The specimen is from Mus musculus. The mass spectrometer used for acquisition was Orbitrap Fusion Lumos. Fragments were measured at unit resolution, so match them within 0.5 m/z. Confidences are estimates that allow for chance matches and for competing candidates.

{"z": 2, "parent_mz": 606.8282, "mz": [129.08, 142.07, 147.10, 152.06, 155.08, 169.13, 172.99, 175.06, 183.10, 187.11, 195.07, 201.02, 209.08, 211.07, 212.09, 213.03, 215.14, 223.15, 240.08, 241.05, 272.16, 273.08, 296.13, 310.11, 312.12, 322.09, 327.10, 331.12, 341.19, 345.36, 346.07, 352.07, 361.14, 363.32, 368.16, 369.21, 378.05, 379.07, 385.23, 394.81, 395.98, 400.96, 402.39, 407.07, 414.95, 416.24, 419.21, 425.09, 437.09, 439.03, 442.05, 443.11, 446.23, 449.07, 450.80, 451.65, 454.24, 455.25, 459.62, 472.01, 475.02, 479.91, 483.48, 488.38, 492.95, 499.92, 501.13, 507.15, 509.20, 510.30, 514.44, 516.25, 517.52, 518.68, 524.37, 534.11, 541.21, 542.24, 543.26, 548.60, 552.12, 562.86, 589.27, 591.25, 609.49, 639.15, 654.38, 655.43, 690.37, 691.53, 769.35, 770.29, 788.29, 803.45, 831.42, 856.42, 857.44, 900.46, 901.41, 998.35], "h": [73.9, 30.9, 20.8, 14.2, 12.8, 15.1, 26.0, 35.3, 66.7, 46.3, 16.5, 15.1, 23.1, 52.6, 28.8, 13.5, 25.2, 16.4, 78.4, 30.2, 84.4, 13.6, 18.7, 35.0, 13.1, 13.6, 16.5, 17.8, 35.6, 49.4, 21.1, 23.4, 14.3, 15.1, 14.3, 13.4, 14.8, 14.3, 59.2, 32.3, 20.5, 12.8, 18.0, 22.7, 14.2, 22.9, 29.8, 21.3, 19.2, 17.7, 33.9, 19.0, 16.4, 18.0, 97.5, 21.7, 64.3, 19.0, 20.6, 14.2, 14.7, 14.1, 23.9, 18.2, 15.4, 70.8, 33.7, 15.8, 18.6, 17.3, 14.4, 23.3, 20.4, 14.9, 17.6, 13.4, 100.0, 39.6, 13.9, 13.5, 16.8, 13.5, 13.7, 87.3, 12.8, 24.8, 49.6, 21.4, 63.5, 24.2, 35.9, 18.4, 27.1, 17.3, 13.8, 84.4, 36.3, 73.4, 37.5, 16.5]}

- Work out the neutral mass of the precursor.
  A neutral mass of 1211.642 Da follows from (m/z − 1.00728) × 2.

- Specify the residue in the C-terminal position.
  Arginine (R).

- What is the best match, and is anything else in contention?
  1) LTPIVHS[Phospho]PLR, probability 99%

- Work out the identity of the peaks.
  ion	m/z
y1	175.06
a2	187.11
b2	215.14
b3	312.12
y5^2	345.36
y3-17	368.16
y3	385.23
y6^2	394.81
b4	425.09
y4-98	454.24
y4-98 iso1	455.25
y8^2	499.92
b5	524.37
y4	552.12
y5-98	591.25
y6-98	690.37
y6-98 iso1	691.53
y6	788.29
y7-98	803.45
y8-98	900.46
y7	901.41
y8	998.35

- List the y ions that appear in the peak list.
  y1, y3, y4, y5, y6, y7 and y8.